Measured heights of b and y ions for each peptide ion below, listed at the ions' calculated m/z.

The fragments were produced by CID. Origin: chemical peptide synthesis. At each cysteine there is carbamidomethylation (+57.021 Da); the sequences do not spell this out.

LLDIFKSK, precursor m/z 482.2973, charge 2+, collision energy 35
147.113;3 "y1"
227.175;20 "b2"
234.145;4 "y2"
255.158;1 "y4^2+"
311.700;1 "y5^2+"
342.202;19 "b3"
362.240;4 "y3"
369.213;10 "y6^2+"
409.245;2 "b7^2+"
425.755;20 "y7^2+"
455.286;25 "b4"
509.308;22 "y4"
602.355;4 "b5"
622.392;17 "y5"
730.450;1 "b6"
737.419;100 "y6"
817.482;5 "b7"
850.503;6 "y7"

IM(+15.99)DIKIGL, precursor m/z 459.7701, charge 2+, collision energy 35
189.123;5 "y2"
261.127;16 "b2"
302.207;4 "y3"
365.712;7 "b6^2+"
376.154;13 "b3"
394.223;7 "b7^2+"
403.228;32 "y7^2+"
430.302;12 "y4"
489.238;8 "b4"
543.386;13 "y5"
617.333;2 "b5"
658.413;100 "y6"
730.417;9 "b6"
787.438;5 "b7"
805.449;18 "y7"

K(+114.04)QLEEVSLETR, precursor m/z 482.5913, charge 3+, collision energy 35
175.119;4 "y1"
259.650;12 "y4^2+"
276.167;21 "y2"
303.166;45 "y5^2+"
307.169;2 "b4^2+"
352.701;21 "y6^2+"
371.204;13 "b2"
405.209;94 "y3"
417.222;5 "y7^2+"
421.224;86 "b6^2+"
464.740;64 "b7^2+"
518.293;52 "y4"
521.282;35 "b8^2+"
538.285;5 "y9^2+"
585.804;18 "b9^2+"
602.314;5 "y10^2+"
605.325;100 "y5"
613.330;10 "b4"
636.328;11 "b10^2+"
704.394;7 "y6"
742.373;30 "b5"
833.436;1 "y7"
841.441;24 "b6"
928.473;5 "b7"

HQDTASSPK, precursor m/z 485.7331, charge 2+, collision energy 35
147.113;2 "y1"
209.618;5 "y4^2+"
244.166;31 "y2"
245.137;14 "y5^2+"
266.125;19 "b2"
320.638;10 "b6^2+"
331.198;2 "y3"
353.174;5 "y7^2+"
364.154;33 "b7^2+"
381.152;19 "b3"
412.680;19 "b8^2+"
417.204;10 "y8^2+"
418.230;5 "y4"
489.267;5 "y5"
590.314;48 "y6"
640.269;7 "b6"
705.341;100 "y7"
727.301;40 "b7"
824.353;10 "b8"
833.400;62 "y8"

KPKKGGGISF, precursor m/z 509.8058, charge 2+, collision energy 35
166.086;11 "y1"
226.155;28 "b2"
253.118;34 "y2"
327.208;1 "b7^2+"
354.250;9 "b3"
366.202;2 "y3"
383.750;28 "b8^2+"
397.232;4 "y8^2+"
427.266;100 "b9^2+"
445.758;60 "y9^2+"
482.345;13 "b4"
537.267;4 "y6"
596.388;4 "b6"
653.409;4 "b7"
665.362;22 "y7"
766.493;43 "b8"
793.457;42 "y8"
853.525;4 "b9"
890.509;89 "y9"

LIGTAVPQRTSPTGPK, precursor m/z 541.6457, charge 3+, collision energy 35
227.175;17 "b2"
385.245;2 "b4"
456.282;1 "b5"
534.793;3 "y10^2+"
555.350;1 "b6"
584.328;3 "y11^2+"
619.846;4 "y12^2+"
670.370;2 "y13^2+"
690.386;39 "b14^2+"
698.881;100 "y14^2+"
755.423;4 "y15^2+"

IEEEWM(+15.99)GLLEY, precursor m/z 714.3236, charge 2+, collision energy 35
243.134;22 "b2"
311.124;19 "y2"
372.177;17 "b3"
424.208;41 "y3"
501.219;28 "b4"
537.292;12 "y4"
594.313;55 "y5"
687.298;72 "b5"
741.349;43 "y6"
834.334;59 "b6"
891.355;7 "b7"
927.428;21 "y7"
1004.439;100 "b8"
1056.471;14 "y8"
1117.523;95 "b9"
1246.566;98 "b10"

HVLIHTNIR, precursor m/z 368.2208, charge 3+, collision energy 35
175.119;10 "y1"
237.135;60 "b2"
288.203;10 "y2"
300.684;70 "b5^2+"
320.680;40 "y5^2+"
350.219;20 "b3"
351.208;25 "b6^2+"
377.222;5 "y6^2+"
402.246;25 "y3"
408.230;10 "b7^2+"
433.764;50 "y7^2+"
463.303;65 "b4"
464.772;25 "b8^2+"
483.298;55 "y8^2+"
503.294;100 "y4"
640.353;10 "y5"

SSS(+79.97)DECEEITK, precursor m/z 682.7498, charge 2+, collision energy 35
248.160;52 "y2"
342.070;5 "b3"
361.245;39 "y3"
390.184;4 "y6^2+"
454.705;4 "y7^2+"
457.097;15 "b4"
490.287;51 "y4"
512.219;6 "y8^2+"
586.139;18 "b5"
595.718;12 "y9^2+"
619.330;51 "y5"
639.234;6 "y10^2+"
746.170;4 "b6"
779.360;100 "y6"
875.212;7 "b7"
908.403;46 "y7"
1004.255;13 "b8"
1023.430;30 "y8"
1117.339;22 "b9"
1190.428;30 "y9"
1218.387;10 "b10"